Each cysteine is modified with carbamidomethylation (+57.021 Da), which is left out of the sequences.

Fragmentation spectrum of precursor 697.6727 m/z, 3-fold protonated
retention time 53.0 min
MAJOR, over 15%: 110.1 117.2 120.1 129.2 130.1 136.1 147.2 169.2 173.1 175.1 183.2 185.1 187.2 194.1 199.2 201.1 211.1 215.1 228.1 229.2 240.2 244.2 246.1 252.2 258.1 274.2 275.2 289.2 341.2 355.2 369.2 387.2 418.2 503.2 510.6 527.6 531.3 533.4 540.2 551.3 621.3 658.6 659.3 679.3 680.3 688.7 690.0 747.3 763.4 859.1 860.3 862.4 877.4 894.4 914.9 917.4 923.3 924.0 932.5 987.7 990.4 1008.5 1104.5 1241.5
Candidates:
#1 VQEQLDHHNLW[+31.9898]QLENR	90%
Modified residues: dioxidation on W11 | Elemental formula: C89H135N29O30 | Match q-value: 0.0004
Annotated peaks: 110.1 [imm(H)], 175.1 [y1], 211.1 [b2-NH3], 228.1 [b2], 289.2 [y2], 418.2 [y3], 531.3 [y4], 551.3 [b9^2], 621.3 [y9^2], 659.3 [y5], 690.0 [y10^2], 747.3 [y11^2], 859.1 [y13-H2O^2], 877.4 [y6], 932.5 [y14^2], 990.4 [y7], 1104.5 [y8], 1241.5 [y9]

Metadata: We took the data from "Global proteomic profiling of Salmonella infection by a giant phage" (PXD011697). Sample organism: Salmonella phage SPN3US. Conditions of this sample: material: cells; medium: M9CA medium with glucose. Digest: trypsin. The mass spectrometer was Orbitrap Fusion Lumos. The fragment scans are low resolution (about ±0.5 m/z).